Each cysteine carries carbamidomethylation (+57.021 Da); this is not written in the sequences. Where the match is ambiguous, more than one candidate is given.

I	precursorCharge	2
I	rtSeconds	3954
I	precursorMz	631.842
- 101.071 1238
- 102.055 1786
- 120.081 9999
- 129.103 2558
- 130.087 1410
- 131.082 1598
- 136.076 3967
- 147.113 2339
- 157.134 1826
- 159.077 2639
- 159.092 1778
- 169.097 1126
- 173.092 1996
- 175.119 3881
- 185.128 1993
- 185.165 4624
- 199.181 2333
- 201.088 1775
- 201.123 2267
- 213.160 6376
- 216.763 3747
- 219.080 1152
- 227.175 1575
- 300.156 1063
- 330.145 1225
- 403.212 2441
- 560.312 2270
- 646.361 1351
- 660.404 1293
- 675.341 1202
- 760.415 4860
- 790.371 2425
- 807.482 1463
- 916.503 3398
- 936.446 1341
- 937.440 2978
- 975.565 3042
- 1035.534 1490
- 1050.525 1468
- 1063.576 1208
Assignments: immonium E at 102.055, immonium F at 120.081, a2 at 131.082, b2 at 159.077, y1 at 175.119, y6 at 660.404, y7 at 807.482, y9 at 975.565
Peptide call: SAEPAFSVLVSR (highly likely); or LVFLDEKNER (less likely)
Explained intensity: 26%
Order not shown by the fragments: S1-A2, P4-A5, S7-S11

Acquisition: Enzyme used for proteolysis: trypsin. Tandem mass spectra were obtained by HCD.